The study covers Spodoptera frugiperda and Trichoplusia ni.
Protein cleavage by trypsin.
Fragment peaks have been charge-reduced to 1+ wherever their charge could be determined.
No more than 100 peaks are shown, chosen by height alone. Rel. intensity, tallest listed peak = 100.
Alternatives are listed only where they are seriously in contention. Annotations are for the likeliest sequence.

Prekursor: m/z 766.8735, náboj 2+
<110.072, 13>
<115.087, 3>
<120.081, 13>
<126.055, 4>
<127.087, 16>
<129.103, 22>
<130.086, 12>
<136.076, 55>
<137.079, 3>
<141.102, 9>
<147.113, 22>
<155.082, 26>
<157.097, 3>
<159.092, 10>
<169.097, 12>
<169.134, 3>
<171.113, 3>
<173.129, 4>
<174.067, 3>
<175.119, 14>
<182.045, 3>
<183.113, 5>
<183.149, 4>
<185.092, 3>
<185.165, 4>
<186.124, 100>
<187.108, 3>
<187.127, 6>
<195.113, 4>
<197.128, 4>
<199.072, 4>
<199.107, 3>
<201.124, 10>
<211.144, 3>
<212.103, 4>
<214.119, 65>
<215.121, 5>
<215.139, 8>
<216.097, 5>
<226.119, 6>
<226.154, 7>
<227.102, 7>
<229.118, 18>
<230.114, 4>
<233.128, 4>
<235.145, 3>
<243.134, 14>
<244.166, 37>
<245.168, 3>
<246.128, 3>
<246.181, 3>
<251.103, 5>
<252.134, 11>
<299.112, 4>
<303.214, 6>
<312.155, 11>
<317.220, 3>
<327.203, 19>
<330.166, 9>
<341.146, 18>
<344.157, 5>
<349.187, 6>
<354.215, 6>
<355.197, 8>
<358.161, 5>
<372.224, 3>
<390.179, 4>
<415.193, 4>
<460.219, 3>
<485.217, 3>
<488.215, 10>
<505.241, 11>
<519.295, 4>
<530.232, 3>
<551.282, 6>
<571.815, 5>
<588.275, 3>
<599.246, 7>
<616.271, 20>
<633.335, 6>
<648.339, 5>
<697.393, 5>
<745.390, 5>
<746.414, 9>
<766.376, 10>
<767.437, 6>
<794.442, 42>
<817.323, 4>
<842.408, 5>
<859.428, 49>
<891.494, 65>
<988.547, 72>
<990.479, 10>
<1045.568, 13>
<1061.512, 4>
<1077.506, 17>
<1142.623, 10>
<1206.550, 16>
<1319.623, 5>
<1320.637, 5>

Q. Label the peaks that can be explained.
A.
  147.113 y1+ +K
  244.166 y2+ +P
  372.224 y3+ +Q
  519.295 y4+ +F
  633.335 y5+ +N
  859.428 y7+ +PE
  990.479 y8+ +M
  1077.506 y9+ +S
  1206.550 y10+ +E
  1319.623 y11+ +I
  214.119 b2+ +NV
  327.203 b3+ +I
  129.103 y1-H2O+
  130.086 y1-NH3+
  226.154 y2-H2O+
  354.215 y3-H2O+
  355.197 y3-NH3+
  842.408 y7-NH3+
  186.124 a2+
  312.155 int(IES-H2O)
  330.166 int(IES)
  341.146 int(PEN)
  390.179 int(NFQ)
  488.215 int(PENF)
  616.271 int(PENFQ)
  120.081 imm(F)
  187.127 a2+ isotope
  215.121 b2+ isotope
  245.168 y2+ isotope
  1320.637 y11+ isotope

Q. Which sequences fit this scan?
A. {"NVIESMPENFQPK": 0.99}

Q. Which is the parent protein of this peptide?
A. Uncharacterized protein LOC118264761 (LOC118264761, A0A9R0CY82, Spodoptera frugiperda), residues 156 to 168; the same sequence is also encoded elsewhere (other genes: 1).

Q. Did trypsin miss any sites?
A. No.

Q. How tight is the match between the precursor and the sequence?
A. The mass error is -1.1 ppm, as the calculated m/z is 766.8743.